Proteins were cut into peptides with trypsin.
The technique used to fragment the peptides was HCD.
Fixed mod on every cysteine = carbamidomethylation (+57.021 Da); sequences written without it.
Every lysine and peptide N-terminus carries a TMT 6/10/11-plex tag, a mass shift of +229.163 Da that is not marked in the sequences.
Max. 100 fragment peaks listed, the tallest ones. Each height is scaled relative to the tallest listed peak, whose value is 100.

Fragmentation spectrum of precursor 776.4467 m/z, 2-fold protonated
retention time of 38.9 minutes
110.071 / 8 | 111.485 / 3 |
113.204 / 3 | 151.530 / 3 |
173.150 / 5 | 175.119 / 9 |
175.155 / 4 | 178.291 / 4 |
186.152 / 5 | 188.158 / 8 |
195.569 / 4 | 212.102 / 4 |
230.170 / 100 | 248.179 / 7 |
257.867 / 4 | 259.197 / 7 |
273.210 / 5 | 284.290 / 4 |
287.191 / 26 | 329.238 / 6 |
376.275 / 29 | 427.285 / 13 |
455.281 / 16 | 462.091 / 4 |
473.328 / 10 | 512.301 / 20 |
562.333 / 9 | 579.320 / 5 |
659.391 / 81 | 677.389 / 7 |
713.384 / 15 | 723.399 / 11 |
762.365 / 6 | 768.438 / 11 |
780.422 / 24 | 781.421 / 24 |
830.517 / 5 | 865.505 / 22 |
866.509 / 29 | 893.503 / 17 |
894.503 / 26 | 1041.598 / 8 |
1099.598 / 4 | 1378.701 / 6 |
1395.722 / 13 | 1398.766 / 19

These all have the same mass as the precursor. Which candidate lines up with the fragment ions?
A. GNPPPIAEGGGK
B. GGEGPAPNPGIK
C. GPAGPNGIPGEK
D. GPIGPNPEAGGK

Option C: GPAGPNGIPGEK. Totals of matched b and y ions: 2 for A, 2 for B, 9 for C and 2 for D.

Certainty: 99%
Annotation: 230.170 intact tag | 259.197 a1 | 287.191 b1 | 376.275 y1 | 427.285 a3 | 455.281 b3 | 512.301 b4 | 562.333 y3 | 659.391 y4 | 723.399 b6 | 780.422 b7 | 781.421 b7 iso1 | 865.505 a8 | 893.503 b8